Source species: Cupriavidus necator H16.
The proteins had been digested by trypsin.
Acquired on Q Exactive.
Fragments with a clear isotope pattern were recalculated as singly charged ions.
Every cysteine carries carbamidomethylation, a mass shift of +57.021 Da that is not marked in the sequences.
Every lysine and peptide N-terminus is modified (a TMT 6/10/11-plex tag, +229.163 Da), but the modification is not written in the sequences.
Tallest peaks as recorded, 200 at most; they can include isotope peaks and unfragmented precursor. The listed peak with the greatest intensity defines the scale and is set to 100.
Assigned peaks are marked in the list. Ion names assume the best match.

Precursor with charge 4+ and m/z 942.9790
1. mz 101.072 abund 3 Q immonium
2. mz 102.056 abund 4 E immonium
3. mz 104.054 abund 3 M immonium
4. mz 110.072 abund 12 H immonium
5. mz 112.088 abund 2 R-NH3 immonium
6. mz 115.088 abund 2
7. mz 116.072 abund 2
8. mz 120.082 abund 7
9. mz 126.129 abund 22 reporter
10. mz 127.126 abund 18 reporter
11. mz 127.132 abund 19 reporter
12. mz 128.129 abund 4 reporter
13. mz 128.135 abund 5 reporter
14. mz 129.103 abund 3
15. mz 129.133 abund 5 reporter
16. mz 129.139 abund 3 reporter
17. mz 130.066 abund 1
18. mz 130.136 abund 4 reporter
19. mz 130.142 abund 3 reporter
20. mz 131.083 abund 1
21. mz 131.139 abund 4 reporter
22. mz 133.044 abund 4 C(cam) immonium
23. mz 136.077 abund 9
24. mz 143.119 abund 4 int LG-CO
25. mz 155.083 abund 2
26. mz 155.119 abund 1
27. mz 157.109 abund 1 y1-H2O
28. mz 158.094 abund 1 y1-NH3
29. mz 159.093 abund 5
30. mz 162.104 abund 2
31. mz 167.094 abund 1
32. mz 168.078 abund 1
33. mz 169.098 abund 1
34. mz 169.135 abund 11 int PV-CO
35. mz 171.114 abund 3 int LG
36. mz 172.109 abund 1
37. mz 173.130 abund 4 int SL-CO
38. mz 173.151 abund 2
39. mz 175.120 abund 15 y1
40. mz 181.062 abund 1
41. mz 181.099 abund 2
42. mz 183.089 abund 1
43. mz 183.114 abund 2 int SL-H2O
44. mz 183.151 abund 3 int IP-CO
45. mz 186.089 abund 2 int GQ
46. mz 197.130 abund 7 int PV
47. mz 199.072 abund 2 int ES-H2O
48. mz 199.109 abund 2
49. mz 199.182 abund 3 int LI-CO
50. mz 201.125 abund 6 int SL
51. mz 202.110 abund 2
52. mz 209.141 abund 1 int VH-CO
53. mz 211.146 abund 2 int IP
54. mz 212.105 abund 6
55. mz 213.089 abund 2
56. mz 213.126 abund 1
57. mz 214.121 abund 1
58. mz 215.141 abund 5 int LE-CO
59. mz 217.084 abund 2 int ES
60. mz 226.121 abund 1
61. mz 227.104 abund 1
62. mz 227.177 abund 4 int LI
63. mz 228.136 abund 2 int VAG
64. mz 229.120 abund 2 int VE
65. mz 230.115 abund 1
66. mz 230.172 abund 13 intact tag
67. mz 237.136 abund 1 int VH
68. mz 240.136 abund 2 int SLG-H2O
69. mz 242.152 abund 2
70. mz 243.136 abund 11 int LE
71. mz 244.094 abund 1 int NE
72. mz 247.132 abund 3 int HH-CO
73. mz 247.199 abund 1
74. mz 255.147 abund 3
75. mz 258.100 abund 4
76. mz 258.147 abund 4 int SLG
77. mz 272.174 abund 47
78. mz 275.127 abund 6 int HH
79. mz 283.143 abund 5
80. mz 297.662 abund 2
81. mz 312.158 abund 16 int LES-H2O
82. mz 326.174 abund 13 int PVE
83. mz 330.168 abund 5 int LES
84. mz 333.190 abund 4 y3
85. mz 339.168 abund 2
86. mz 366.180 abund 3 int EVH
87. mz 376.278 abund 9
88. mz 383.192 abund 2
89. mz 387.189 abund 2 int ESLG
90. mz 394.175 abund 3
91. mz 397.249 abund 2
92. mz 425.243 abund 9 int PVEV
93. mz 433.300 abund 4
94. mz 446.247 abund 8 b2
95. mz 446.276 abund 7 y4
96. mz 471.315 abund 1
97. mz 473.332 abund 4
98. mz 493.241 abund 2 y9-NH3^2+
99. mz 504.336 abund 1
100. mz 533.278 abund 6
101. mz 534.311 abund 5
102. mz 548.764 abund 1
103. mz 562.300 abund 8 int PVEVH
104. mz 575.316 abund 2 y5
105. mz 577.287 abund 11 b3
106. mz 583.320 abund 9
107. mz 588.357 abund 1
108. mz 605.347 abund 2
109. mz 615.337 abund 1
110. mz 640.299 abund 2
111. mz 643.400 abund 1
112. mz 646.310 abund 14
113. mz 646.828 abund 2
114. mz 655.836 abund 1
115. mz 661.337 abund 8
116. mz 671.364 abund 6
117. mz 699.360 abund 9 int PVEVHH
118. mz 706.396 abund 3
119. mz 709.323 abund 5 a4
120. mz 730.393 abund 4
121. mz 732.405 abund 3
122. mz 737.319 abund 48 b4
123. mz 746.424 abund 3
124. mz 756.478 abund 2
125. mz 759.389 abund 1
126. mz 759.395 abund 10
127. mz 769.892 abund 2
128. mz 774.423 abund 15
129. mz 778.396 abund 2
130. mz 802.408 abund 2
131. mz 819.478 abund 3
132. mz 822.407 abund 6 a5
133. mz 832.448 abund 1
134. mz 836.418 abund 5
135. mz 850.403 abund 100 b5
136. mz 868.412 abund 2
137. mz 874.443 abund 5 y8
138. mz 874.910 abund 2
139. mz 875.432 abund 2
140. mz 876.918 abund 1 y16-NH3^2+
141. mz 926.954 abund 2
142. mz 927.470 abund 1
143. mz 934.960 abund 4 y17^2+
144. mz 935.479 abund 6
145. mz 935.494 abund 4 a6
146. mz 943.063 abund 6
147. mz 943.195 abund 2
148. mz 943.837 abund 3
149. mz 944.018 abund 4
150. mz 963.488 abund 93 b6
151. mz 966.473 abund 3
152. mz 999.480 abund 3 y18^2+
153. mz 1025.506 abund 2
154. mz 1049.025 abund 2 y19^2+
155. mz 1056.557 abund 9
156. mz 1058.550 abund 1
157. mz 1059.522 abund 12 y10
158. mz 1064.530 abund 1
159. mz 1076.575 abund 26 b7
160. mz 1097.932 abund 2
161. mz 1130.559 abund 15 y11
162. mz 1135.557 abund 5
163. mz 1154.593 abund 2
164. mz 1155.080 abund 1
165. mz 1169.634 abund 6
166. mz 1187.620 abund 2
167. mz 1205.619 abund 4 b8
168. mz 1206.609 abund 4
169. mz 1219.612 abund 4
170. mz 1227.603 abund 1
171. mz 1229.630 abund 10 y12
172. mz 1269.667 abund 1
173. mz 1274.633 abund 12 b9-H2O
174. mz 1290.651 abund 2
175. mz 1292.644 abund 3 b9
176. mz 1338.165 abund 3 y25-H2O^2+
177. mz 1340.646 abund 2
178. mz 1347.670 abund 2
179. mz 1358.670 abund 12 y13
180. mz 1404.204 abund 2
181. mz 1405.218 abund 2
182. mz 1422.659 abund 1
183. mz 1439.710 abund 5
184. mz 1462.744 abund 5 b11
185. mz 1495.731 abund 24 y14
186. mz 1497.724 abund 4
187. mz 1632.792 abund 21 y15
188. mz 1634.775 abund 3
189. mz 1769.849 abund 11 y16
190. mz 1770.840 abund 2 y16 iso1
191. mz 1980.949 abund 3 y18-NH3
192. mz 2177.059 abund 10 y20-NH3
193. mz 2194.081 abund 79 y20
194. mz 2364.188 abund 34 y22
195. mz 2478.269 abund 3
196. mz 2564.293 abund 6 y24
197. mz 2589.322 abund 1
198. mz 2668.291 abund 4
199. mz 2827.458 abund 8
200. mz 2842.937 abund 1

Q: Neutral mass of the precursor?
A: 3767.887 Da, calculated as (m/z − 1.00728) × 4.

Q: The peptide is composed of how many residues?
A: Length: 32 residues.

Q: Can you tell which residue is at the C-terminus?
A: R, that is, arginine.

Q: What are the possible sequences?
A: SEMCLILESLGIPVEVHHHEVAGQGQNEIGTR - 0.99

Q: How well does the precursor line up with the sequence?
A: theoretical_mz=942.9804; error=-1.5 ppm.

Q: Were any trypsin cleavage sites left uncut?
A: No.

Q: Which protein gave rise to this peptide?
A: Glutamine synthetase (glnA1, Q0K990), residues 196 to 227.